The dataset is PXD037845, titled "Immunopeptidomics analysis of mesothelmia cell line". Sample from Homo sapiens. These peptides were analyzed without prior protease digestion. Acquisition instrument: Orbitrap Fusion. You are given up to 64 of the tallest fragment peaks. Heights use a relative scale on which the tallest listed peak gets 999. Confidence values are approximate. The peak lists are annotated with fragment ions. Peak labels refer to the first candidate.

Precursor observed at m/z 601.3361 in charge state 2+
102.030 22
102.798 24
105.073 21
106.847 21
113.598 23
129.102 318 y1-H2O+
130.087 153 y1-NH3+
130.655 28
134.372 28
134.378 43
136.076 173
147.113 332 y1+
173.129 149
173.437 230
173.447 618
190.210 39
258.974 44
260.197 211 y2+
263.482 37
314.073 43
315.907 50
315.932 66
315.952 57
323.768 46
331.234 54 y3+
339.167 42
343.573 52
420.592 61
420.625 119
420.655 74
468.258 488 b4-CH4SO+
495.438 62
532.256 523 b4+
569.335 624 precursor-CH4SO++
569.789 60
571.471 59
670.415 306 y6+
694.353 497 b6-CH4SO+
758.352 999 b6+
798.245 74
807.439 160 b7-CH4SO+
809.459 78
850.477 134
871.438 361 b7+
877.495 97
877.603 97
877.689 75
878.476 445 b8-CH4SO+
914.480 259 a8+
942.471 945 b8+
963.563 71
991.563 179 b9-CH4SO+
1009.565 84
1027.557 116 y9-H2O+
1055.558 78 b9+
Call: RIM[Oxidation]DPEIALK
Confidence: almost certain
Elemental formula: C52H92N14O16S | Calculated mass: 1200.6536 Da | Error: +3.3 ppm | Share of listed intensity explained: 70% | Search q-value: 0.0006 | Source protein: Cleavage stimulation factor subunit 2 tau variant (CSTF2T, Q9H0L4) | Location: 180-189 | Protein's organism: Homo sapiens | Observed mass: 1200.658 Da | Order not fixed by the main ion series: R1-D4, P5-E6